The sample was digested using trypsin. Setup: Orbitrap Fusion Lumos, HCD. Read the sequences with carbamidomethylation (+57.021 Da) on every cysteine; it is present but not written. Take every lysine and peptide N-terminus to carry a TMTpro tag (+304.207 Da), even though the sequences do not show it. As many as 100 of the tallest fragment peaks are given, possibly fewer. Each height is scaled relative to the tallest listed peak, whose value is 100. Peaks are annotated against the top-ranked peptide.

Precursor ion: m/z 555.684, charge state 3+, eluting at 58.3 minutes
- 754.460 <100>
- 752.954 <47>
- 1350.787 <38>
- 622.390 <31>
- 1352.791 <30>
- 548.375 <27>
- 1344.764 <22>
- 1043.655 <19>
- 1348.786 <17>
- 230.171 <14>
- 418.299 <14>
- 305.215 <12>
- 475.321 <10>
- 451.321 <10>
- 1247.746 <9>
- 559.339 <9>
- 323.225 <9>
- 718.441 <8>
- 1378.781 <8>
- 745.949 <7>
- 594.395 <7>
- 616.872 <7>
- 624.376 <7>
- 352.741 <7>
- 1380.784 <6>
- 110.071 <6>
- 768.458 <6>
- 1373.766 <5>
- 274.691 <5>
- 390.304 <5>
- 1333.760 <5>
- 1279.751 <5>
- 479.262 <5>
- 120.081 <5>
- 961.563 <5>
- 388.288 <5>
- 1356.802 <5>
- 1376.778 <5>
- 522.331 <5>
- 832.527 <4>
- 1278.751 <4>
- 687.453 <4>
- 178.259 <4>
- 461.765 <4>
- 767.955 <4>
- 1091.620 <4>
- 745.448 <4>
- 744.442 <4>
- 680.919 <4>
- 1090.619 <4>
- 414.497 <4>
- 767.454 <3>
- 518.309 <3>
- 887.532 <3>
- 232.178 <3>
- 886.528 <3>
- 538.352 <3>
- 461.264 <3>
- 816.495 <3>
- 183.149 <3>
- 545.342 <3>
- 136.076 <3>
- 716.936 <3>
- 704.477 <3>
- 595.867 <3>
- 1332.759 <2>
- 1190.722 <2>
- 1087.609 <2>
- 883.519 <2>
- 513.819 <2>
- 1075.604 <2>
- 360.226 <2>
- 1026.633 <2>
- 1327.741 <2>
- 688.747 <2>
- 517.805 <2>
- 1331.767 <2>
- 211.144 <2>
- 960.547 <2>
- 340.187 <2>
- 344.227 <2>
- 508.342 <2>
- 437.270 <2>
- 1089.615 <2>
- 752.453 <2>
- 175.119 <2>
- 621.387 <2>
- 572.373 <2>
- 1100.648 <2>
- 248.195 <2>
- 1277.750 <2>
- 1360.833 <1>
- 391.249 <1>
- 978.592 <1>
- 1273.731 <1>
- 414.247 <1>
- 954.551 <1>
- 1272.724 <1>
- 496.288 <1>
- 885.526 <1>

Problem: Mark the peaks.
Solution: {"451.321": "y1 +K", "548.375": "y2 +P", "274.691": "y2^2+", "704.477": "y3 +R", "352.741": "y3^2+", "1043.655": "y6 +PLE", "522.331": "y6^2+", "1190.722": "y7 +F", "595.867": "y7^2+", "1247.746": "y8 +G", "624.376": "y8^2+", "418.299": "b1 +L", "475.321": "b2 +G", "622.390": "b3 +F", "832.527": "b5 +PL", "961.563": "b6 +E", "559.339": "b7^2+ +R", "687.453": "y3-NH3", "344.227": "y3-NH3^2+", "816.495": "y4-NH3", "1026.633": "y6-NH3", "513.819": "y6-NH3^2+", "1100.648": "b7-NH3", "390.304": "a1", "594.395": "a3", "340.187": "int(PLE)", "496.288": "int(PLER)", "120.081": "immonium F", "305.215": "tag ion"}

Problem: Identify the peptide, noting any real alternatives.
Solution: LGFPLERPK
Confidence: 99%
Could also be: none found

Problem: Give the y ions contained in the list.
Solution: y1, y2, y3, y6, y7 and y8.

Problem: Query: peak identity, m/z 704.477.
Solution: That's y3 at m/z 704.477, in other words the last 3 residues (RPK), charge 1+.

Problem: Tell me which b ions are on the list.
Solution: b1, b2, b3, b5, b6 and b7.